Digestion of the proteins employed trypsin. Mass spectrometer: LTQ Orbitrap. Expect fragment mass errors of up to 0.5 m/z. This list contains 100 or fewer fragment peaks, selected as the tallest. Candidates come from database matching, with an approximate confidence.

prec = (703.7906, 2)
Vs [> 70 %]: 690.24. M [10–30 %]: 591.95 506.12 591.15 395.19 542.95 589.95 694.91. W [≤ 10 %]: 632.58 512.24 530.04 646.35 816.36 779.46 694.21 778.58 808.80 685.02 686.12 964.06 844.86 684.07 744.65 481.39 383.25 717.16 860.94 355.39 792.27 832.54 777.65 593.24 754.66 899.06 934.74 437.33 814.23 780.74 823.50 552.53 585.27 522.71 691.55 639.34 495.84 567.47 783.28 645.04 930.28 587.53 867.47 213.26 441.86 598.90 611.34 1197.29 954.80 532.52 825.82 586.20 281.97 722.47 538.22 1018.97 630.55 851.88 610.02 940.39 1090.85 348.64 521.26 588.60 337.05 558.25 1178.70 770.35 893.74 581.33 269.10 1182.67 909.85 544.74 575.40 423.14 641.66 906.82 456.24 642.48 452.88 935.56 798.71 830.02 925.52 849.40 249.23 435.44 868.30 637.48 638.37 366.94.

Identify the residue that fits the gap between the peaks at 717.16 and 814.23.
A difference of 97.07 is observed; it matches proline (P), residue mass 97.05.

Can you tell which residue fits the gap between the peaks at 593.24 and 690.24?
The residue matching the gap of 97.00 is proline (P), residue mass 97.05.

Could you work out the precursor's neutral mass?
1405.567 Da, where the mass equals 2 times (m/z − 1.00728).

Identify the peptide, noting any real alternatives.
* (pyro)-QLPDS(ph)LPPS(ph)PGR - 99%

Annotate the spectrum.
y6 = 690.24 | y10^2+ = 591.95 | b5-98 = 506.12 | y10-98^2+ = 542.95 | parent-18^2+ = 694.91 | b6 = 717.16 | y5 = 593.24 | b4 = 437.33 | b7 = 814.23